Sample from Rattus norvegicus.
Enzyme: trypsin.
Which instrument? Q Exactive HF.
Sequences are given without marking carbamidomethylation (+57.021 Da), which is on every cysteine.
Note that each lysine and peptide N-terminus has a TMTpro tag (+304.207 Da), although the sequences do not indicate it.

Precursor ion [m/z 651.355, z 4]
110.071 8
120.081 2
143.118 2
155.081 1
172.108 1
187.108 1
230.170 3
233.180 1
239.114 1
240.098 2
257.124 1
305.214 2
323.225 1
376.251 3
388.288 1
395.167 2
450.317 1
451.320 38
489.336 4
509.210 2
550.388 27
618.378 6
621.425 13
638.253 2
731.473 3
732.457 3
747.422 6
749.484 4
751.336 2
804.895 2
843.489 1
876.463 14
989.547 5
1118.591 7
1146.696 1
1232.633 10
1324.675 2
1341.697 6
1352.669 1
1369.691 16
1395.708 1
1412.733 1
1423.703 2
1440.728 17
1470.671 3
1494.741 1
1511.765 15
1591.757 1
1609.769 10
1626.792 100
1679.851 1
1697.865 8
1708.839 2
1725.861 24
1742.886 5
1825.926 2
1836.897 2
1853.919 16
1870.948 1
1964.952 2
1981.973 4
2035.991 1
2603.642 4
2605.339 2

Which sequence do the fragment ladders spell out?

Converting the precursor at m/z 651.355 (4+) to neutral mass gives 2601.391 Da.

Stepping through the y ions from the C-terminus, beginning from water plus a proton (19.018):
y1 451.320: +432.302 = K(+304.21)
y2 550.388: +99.068 = V
y3 621.425: +71.037 = A
y4 749.484: +128.059 = Q
Last y ion to whole peptide (MH+): 1852.91 = an unassigned stretch

With a proton (1.007) as the starting point, the b ladder from the N-terminus reads:
b1 376.251: +375.244 = A with the terminal +304.21
b2 489.336: +113.085 = L/I
b3 618.378: +129.042 = E
b4 747.422: +129.044 = E
b5 876.463: +129.041 = E
b6 989.547: +113.084 = L/I
b7 1118.591: +129.044 = E
b8 1232.633: +114.042 = N
b9 1369.691: +137.058 = H
b10 1440.728: +71.037 = A
b11 1511.765: +71.037 = A
b12 1626.792: +115.027 = D
b13 1725.861: +99.069 = V
b14 1853.919: +128.058 = Q
b15 1981.973: +128.054 = Q
Last b -> MH+ - H2O (whole peptide): 602.41 = an unassigned stretch

ALEEEIENHAADVQQAVK matches; calculated mass 2601.390 Da. The ladders do not distinguish L from I.

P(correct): 99%
Assignments: Imm-H 110.071, internal-QQ 257.124, cleaved tag 305.214, b1 376.251, internal-HAAD 395.167, y1 451.320, b2 489.336, y2 550.388, b3 618.378, y3 621.425, y4-H2O 731.473, y4-NH3 732.457, b4 747.422, y4 749.484, b12-H2O 2+ 804.895, b5 876.463, b6 989.547, b7 1118.591, b8 1232.633, a9 1341.697, b9-NH3 1352.669, b9 1369.691, a10 1412.733, b10-NH3 1423.703, b10 1440.728, b11-NH3 1494.741, b11 1511.765, b12-NH3 1609.769, b12 1626.792, a13 1697.865, b13-NH3 1708.839, b13 1725.861, a14 1825.926, b14-NH3 1836.897, b14 1853.919, b15-NH3 1964.952, b15 1981.973, b16-NH3 2035.991